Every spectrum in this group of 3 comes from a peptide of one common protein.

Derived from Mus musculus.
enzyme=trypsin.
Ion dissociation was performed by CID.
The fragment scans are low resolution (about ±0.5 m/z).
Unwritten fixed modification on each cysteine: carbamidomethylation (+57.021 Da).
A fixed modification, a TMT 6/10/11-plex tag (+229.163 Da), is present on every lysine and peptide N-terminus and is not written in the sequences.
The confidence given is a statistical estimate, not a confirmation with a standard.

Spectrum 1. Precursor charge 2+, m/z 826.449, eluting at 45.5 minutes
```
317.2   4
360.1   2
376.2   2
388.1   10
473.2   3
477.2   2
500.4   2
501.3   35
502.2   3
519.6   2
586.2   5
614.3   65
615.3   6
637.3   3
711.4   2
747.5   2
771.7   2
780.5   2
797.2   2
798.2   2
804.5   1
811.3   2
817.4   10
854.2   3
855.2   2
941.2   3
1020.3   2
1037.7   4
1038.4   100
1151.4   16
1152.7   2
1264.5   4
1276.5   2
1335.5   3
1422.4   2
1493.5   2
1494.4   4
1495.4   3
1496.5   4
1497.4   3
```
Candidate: SALLPSGCCTK (99%)
Labelled peaks:
```
317.2   4 [b1]
360.1   2 [a2]
376.2   2 [y1]
388.1   10 [b2]
473.2   3 [a3]
477.2   2 [y2]
500.4   2 [?]
501.3   35 [b3]
502.2   3 [b3+i]
519.6   2 [y7^2]
586.2   5 [a4]
614.3   65 [b4]
615.3   6 [b4+i]
637.3   3 [y3]
711.4   2 [b5]
747.5   2 [?]
771.7   2 [?]
780.5   2 [?]
797.2   2 [y4]
798.2   2 [b6]
804.5   1 [?]
811.3   2 [?]
817.4   10 [prec-H2O^2]
854.2   3 [y5]
855.2   2 [?]
941.2   3 [y6]
1020.3   2 [y7-H2O]
1037.7   4 [?]
1038.4   100 [y7]
1151.4   16 [y8]
1152.7   2 [?]
1264.5   4 [y9]
1276.5   2 [b10]
1335.5   3 [y10]
1422.4   2 [?]
1493.5   2 [?]
1494.4   4 [?]
1495.4   3 [?]
1496.5   4 [?]
1497.4   3 [?]
```

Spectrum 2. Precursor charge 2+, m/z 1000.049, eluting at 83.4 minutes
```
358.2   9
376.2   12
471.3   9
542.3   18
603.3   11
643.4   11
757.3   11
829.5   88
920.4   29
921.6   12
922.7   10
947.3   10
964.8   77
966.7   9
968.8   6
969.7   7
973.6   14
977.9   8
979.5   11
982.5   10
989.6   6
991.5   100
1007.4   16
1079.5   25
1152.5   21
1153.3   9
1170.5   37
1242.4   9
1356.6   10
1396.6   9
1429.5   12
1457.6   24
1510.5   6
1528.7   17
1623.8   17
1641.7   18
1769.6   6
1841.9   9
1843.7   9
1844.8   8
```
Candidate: QLATNYSYPENIK (99%)
Labelled peaks:
```
358.2   9 [b1 or y1-H2O]
376.2   12 [y1]
471.3   9 [b2]
542.3   18 [b3]
603.3   11 [y3]
643.4   11 [b4]
757.3   11 [b5]
829.5   88 [y5]
920.4   29 [b6]
921.6   12 [b6+i]
922.7   10 [?]
947.3   10 [?]
964.8   77 [?]
966.7   9 [?]
968.8   6 [?]
969.7   7 [?]
973.6   14 [?]
977.9   8 [?]
979.5   11 [a7]
982.5   10 [?]
989.6   6 [b7-H2O]
991.5   100 [?]
1007.4   16 [b7]
1079.5   25 [y7]
1152.5   21 [b8-H2O]
1153.3   9 [b8-H2O+i]
1170.5   37 [b8]
1242.4   9 [y8]
1356.6   10 [y9]
1396.6   9 [b10]
1429.5   12 [?]
1457.6   24 [y10]
1510.5   6 [?]
1528.7   17 [y11]
1623.8   17 [b12]
1641.7   18 [y12]
1769.6   6 [?]
1841.9   9 [?]
1843.7   9 [?]
1844.8   8 [?]
```

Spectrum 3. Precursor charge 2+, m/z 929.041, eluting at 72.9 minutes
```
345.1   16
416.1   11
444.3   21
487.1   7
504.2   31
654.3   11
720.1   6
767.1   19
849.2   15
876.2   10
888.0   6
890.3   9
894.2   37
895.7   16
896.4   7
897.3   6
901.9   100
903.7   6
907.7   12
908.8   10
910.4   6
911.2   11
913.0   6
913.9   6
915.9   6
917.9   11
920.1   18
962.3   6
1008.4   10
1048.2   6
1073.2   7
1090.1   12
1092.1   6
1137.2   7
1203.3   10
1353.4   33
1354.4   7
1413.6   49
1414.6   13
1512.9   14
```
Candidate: DVPLIQIETDQK (99%)
Labelled peaks:
```
345.1   16 [b1]
416.1   11 [a2]
444.3   21 [b2]
487.1   7 [y2-NH3]
504.2   31 [y2]
654.3   11 [b4]
720.1   6 [y4]
767.1   19 [b5]
849.2   15 [y5]
876.2   10 [?]
888.0   6 [?]
890.3   9 [?]
894.2   37 [?]
895.7   16 [?]
896.4   7 [?]
897.3   6 [?]
901.9   100 [?]
903.7   6 [?]
907.7   12 [?]
908.8   10 [?]
910.4   6 [?]
911.2   11 [?]
913.0   6 [?]
913.9   6 [?]
915.9   6 [?]
917.9   11 [?]
920.1   18 [prec-H2O^2]
962.3   6 [y6]
1008.4   10 [b7]
1048.2   6 [?]
1073.2   7 [y7-NH3]
1090.1   12 [y7]
1092.1   6 [?]
1137.2   7 [b8]
1203.3   10 [y8]
1353.4   33 [b10]
1354.4   7 [b10+i]
1413.6   49 [y10]
1414.6   13 [y10+i]
1512.9   14 [y11]
```

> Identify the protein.
A-kinase anchor protein SPHKAP (Sphkap, Q6NSW3).